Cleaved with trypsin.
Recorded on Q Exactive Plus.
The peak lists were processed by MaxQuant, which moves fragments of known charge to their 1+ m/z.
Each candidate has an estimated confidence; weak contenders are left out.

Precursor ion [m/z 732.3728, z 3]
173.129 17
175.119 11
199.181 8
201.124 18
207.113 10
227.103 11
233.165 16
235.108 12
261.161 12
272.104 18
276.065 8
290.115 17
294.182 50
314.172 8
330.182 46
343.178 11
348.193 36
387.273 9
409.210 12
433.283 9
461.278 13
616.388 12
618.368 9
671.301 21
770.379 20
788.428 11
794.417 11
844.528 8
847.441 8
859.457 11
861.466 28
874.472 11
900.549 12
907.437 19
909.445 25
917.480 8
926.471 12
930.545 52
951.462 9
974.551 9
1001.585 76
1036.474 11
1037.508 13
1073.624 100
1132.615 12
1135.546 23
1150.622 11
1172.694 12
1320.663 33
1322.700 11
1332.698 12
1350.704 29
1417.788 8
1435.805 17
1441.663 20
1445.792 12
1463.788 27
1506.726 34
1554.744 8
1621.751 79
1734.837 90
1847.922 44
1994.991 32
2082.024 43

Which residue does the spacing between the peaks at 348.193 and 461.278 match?
It works out to 113.085, which fits leucine or isoleucine (L/I) (residue mass 113.084).

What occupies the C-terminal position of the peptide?
K = lysine.

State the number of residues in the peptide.
It contains 19 residues.

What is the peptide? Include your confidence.
ISFLIDADGKVEHVFDDFK (confident)

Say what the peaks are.
  173.129 a2
  201.124 b2
  207.113 int SF-CO
  233.165 int FL-CO
  235.108 int SF
  261.161 int FL
  294.182 y2
  330.182 b3-H2O
  348.193 b3
  409.210 y3
  433.283 a4
  461.278 b4
  671.301 y5
  770.379 y6
  907.437 y7
  951.462 b17^2+
  1036.474 y8
  1135.546 y9
  1320.663 y11
  1506.726 y13
  1621.751 y14
  1734.837 y15
  1847.922 y16
  1994.991 y17
  2082.024 y18